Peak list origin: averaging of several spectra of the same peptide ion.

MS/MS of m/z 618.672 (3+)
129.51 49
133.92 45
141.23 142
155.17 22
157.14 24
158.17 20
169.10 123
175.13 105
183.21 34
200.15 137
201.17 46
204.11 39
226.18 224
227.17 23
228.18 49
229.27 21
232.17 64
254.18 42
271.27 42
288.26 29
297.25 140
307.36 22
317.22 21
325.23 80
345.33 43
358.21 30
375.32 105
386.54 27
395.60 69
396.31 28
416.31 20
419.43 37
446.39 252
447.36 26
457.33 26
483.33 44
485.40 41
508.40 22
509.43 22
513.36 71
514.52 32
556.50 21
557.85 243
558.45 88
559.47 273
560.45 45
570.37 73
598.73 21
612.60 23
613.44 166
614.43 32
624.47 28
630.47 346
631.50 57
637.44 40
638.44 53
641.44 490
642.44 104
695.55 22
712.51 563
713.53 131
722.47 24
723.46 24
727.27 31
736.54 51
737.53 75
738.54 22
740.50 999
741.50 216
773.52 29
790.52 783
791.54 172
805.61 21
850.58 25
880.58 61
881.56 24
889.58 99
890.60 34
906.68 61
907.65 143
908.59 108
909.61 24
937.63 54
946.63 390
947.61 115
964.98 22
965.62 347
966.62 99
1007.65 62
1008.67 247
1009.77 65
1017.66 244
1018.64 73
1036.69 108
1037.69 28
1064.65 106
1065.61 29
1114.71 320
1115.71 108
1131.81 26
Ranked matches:
  NRLEGAVPAGVC(+57.02)ALASLR (prob. 0.99)
Modified residues: carbamidomethylation on C12 | Theoretical neutral mass: 1852.9942 Da | Intensity explained: 63% | Stretches of unproven order: N1-E4
Peak assignments: 175.13 [y1], 254.18 [b2-NH3], 288.26 [y2], 375.32 [y3], 446.39 [y4], 447.36 [y4 M+1], 483.33 [b10++], 509.43 [y10++], 513.36 [b4], 514.52 [b4 M+1], 557.85 [y11++], 559.47 [y5], 560.45 [y5 M+1], 570.37 [b5], 630.47 [y6], 631.50 [y6 M+1], 641.44 [b6], 642.44 [b6 M+1], 712.51 [a7], 722.47 [b7-H2O], 740.50 [b7 or b15++], 773.52 [y7-NH3], 790.52 [y7], 791.54 [y7 M+1], 889.58 [y8], 946.63 [y9], 965.62 [b10], 966.62 [b10 M+1], 1017.66 [y10], 1018.64 [y10 M+1], 1064.65 [b11], 1065.61 [b11 M+1], 1114.71 [y11], 1115.71 [y11 M+1]

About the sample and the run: The biological material was derived from Zea mays. Peptides were fragmented with HCD. Low-resolution MS/MS; allow 0.5 m/z on fragment masses.